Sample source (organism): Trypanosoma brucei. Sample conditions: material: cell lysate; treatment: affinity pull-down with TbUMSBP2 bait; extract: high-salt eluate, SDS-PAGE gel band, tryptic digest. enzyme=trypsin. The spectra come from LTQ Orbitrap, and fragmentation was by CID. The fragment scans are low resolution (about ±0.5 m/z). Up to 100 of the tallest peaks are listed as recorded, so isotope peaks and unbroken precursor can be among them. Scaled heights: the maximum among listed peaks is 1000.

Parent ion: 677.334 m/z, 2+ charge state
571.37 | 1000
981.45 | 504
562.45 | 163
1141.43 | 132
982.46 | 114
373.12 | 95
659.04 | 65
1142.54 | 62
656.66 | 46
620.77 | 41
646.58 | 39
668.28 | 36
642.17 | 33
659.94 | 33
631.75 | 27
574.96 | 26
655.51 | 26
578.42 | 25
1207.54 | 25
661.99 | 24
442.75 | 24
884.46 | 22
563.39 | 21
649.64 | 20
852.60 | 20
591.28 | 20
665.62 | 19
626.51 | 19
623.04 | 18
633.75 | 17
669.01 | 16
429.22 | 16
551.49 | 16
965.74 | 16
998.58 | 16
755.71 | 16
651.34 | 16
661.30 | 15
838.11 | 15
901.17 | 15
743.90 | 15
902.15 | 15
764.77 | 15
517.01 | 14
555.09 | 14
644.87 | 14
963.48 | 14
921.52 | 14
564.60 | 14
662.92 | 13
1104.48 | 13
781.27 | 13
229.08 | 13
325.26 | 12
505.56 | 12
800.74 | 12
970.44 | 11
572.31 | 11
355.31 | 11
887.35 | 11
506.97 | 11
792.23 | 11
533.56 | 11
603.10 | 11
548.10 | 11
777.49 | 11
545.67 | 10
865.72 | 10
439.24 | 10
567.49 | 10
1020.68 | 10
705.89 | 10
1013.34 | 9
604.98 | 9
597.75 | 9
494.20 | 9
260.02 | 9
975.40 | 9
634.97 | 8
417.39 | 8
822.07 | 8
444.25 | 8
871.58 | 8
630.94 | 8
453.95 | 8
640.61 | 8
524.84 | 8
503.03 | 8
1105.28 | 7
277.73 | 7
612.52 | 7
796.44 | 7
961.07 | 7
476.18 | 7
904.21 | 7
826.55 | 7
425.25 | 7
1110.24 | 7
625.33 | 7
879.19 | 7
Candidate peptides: {"LVC[+57.0215]PC[+57.0215]TFSLEK": 0.99}
Modified residues: carbamidomethylation on C3 and carbamidomethylation on C5; Calculated mass: 1352.6468 Da; Explained intensity: 64%; Backbone bonds with an ion: 5 of 10; From protein: Mitochondrial RNA binding complex 1 subunit (Tb03.30P12.70, Q57ZF2); Residues: 103-113; Taxon: Trypanosoma brucei
Fragment matches:
571.37 → y9++
981.45 → y8+
562.45 → y9-H2O++
1141.43 → y9+
982.46 → y8+ iso1
373.12 → b3+
1142.54 → y9+ iso1
620.77 → y10++
668.28 → parent-H2O++
1207.54 → b10+
442.75 → y7++
884.46 → y7+